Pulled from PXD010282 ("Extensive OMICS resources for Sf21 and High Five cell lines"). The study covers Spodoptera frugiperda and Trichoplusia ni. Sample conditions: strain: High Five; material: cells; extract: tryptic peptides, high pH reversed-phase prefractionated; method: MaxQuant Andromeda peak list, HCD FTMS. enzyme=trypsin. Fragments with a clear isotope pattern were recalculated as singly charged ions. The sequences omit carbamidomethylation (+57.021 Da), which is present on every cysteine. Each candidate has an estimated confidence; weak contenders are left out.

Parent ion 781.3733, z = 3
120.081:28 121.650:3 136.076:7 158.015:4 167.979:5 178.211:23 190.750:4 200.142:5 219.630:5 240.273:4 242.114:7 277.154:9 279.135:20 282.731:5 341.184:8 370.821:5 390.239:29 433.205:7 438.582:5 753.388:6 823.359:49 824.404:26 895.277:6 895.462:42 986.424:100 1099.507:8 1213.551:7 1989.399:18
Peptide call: TSHISLGGAAFSNIYGAFDEER (highly likely)
PTMs: none
Calculated monoisotopic mass: 2341.0975 Da
Cleavages seen: 8 of 21
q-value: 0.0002
From protein: L-galactose dehydrogenase-like (LOC113495667, A0A7E5VQ80)
Precursor neutral mass: 2341.098 Da
Ion assignments:
120.081 → imm F
136.076 → imm Y
277.154 → internal IY
433.205 → y3
753.388 → b8
823.359 → y7
824.404 → b17^2
895.462 → b10
986.424 → y8
1099.507 → y9
1213.551 → y10